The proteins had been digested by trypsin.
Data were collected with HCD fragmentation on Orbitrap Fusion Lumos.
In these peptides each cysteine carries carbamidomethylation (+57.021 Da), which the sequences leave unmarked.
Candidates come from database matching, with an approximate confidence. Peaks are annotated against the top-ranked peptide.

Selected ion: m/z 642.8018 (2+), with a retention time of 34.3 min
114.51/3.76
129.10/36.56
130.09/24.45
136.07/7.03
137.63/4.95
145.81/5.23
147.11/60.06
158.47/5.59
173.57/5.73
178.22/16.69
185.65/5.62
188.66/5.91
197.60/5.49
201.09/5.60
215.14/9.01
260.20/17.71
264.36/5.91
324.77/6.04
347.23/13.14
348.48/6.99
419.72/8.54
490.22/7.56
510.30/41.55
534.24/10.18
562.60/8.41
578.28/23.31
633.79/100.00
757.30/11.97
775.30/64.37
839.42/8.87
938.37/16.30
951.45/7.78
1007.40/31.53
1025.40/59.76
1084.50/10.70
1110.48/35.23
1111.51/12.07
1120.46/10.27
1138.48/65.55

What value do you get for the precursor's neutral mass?
1283.589 Da. Working: subtract the proton mass 1.00728 from the m/z, then multiply by 2.

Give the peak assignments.
129.10 → y1-H2O
130.09 → y1-NH3
136.07 → imm(Y)
147.11 → y1
201.09 → b2
260.20 → y2
347.23 → y3
419.72 → y7²⁺
510.30 → y4
534.24 → y9-NH3²⁺
578.28 → y10²⁺
633.79 → p-H2O²⁺
757.30 → b7-H2O
775.30 → b7
938.37 → b8
1007.40 → b9-H2O
1025.40 → b9
1084.50 → y9
1120.46 → b10-H2O
1138.48 → b10

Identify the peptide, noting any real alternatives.
  EAMDRGDYSLK (99%)

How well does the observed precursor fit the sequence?
From the calculated m/z, 642.7981, an error of +5.8 ppm follows.

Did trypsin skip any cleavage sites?
Missed sites: 1, after R5.

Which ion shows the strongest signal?
The signal at m/z 633.79 is annotated p-H2O²⁺: the whole peptide after loss of water.

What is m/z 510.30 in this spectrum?
m/z 510.30 is due to y4, that is, the last 4 residues (YSLK), charge 1+.